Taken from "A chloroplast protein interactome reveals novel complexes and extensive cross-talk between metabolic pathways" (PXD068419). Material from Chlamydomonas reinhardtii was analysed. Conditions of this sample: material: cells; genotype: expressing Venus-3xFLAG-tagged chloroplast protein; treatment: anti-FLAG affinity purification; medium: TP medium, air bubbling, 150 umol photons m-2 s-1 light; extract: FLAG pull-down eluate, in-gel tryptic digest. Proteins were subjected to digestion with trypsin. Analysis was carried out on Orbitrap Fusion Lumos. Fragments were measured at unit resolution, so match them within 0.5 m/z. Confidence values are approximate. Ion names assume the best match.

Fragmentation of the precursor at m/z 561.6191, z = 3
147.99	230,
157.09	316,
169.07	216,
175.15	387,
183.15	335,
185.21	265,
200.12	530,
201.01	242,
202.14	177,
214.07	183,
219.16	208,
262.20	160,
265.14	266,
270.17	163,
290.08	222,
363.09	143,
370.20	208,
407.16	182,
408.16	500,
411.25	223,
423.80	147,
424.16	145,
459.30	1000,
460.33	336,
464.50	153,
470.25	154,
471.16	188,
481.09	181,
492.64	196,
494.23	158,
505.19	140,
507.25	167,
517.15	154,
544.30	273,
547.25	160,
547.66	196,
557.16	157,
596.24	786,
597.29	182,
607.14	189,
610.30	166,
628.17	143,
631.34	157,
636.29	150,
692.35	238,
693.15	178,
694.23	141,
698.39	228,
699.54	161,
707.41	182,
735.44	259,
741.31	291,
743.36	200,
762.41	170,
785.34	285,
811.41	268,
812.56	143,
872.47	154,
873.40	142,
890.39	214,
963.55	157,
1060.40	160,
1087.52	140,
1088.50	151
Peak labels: y1-H2O or a2 = 157.09 | y1 = 175.15 | b2 = 185.21 | y4 = 459.30 | y4 isotope = 460.33 | y9++ = 507.25 | b10++ = 544.30 | y5 = 596.24 | y5 isotope = 597.29 | y12++ = 692.35 | y6-NH3 = 707.41 | y14++ = 785.34 | y7 = 811.41 | y7 isotope = 812.56 | b8 = 872.47 | b10 = 1087.52
ID: LADDRVAMSQHGLNR - 99%
Theoretical neutral mass: 1681.8318 Da
Explained intensity: 35%
Backbone bonds with an ion: 8 of 14
Measured neutral mass: 1681.835 Da